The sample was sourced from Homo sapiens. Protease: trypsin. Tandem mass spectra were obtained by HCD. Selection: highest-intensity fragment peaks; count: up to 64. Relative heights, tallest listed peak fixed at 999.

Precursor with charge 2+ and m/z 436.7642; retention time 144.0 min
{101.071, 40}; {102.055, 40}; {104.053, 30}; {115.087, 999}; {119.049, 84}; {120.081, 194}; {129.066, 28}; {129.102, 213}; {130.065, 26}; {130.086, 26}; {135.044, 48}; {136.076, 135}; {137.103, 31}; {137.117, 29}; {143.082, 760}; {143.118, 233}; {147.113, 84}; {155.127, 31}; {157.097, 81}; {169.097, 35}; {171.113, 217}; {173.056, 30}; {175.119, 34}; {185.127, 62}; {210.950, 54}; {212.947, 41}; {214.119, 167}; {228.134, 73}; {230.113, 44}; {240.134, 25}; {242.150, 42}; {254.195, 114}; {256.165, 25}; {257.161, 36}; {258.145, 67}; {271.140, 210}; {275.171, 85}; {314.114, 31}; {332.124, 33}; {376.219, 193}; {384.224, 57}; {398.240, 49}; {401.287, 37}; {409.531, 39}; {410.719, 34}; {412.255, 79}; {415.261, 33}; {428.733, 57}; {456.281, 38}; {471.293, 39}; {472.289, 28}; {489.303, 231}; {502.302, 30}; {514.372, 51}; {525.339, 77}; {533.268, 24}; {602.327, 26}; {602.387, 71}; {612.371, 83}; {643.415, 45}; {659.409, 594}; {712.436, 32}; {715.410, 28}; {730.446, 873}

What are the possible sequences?
  (carb)-VAGLLTQK (firm, 99%)

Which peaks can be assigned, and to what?
Q immonium: 101.071
a1: 115.087
int. AG: 129.066
y1-H2O: 129.102
y1-NH3: 130.086
b1: 143.082
int. GL-CO: 143.118
y1: 147.113
int. GL: 171.113
b2: 214.119
int. TQ: 230.113
int. AGL: 242.150
y2-H2O: 257.161
y2-NH3: 258.145
b3: 271.140
y2: 275.171
y3: 376.219
b4: 384.224
int. LLTQ: 456.281
y4-H2O: 471.293
y4: 489.303
y5: 602.387
y6: 659.409
y7-H2O: 712.436
y7: 730.446

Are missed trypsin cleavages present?
Count: 0.

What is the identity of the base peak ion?
The ion a1 accounts for m/z 115.087: the first residue (V), charge 1+, minus CO.